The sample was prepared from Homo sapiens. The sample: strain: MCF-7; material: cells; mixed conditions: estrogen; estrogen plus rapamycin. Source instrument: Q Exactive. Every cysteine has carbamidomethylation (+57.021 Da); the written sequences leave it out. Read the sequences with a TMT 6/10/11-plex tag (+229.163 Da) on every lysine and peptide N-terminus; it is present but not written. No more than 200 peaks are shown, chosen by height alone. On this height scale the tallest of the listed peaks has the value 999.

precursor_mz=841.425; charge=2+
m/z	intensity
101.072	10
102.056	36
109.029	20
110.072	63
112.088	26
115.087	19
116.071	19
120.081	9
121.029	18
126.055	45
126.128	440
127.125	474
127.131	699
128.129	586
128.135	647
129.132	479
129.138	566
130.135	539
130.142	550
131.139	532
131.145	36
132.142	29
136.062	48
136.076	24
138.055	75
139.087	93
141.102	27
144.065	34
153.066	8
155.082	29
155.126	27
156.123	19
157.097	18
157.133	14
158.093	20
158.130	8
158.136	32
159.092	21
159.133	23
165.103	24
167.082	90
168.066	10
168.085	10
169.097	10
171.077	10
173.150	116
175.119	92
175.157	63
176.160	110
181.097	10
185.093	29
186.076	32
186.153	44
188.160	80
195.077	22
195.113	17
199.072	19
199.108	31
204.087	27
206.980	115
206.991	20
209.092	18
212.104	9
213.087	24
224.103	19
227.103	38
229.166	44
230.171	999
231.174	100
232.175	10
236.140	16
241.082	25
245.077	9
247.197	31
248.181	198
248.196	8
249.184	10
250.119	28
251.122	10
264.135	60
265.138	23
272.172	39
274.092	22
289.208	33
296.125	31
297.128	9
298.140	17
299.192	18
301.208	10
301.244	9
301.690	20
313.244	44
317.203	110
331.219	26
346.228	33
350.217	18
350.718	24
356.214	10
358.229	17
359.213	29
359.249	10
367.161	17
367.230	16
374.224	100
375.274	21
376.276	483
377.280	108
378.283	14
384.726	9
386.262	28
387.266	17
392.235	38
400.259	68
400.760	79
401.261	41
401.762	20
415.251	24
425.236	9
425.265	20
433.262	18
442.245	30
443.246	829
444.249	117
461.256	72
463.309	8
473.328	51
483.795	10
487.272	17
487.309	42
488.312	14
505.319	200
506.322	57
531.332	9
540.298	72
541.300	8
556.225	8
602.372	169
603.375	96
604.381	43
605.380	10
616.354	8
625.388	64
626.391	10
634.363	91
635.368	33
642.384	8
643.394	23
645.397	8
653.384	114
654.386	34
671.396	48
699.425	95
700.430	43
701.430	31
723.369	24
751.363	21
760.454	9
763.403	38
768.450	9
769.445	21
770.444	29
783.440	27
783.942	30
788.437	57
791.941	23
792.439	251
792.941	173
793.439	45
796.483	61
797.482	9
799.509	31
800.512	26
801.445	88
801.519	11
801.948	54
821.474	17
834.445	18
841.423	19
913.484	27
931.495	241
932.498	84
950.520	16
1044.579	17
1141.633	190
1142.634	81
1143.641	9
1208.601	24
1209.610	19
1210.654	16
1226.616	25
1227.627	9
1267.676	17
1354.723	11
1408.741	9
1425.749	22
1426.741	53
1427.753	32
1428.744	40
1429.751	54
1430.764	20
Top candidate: SGS[Phospho]PLPAEEEK 0.99
Modifications: phosphorylation on S3; Explained intensity: 70%; Source protein: Protein scribble homolog (SCRIB, Q14160); Neutral mass: 1680.835 Da
Assigned peaks:
  376.276 y1+
  505.319 y2+
  634.363 y3+
  763.403 y4+
  834.445 y5+
  931.495 y6+
  1044.579 y7+
  1141.633 y8+
  317.203 b1+
  374.224 b2+
  751.363 b5+
  359.249 y1-NH3+
  487.309 y2-H2O+
  616.354 y3-H2O+
  913.484 y6-H2O+
  1210.654 y9-H3PO4+
  1267.676 y10-H3PO4+
  356.214 b2-H2O+
  443.246 b3-H3PO4+
  540.298 b4-H3PO4+
  653.384 b5-H3PO4+
  821.474 b7-H3PO4+
  950.520 b8-H3PO4+
  1208.601 b10-H3PO4+
  289.208 a1+
  346.228 a2+
  723.369 a5+
  792.439 precursor-H3PO4++
  841.423 precursor++
  298.140 int(PAE)
  556.225 int(PAEEE)
  102.056 imm E
  230.171 tag ion
  126.128 reporter
  127.125 reporter
  127.131 reporter
  128.129 reporter
  128.135 reporter
  129.132 reporter
  129.138 reporter
  130.135 reporter
  130.142 reporter
  131.139 reporter
  131.145 reporter
  132.142 reporter 13C
  231.174 tag ion 13C
  232.175 tag ion 13C2
  377.280 y1+ 13C
  378.283 y1+ 13C2
  444.249 b3-H3PO4+ 13C
  488.312 y2-H2O+ 13C
  506.322 y2+ 13C
  541.300 b4-H3PO4+ 13C
  635.368 y3+ 13C
  654.386 b5-H3PO4+ 13C
  792.941 precursor-H3PO4++ 13C
  793.439 precursor-H3PO4++ 13C2
  932.498 y6+ 13C
  1142.634 y8+ 13C
  1143.641 y8+ 13C2
  1209.610 b10-H3PO4+ 13C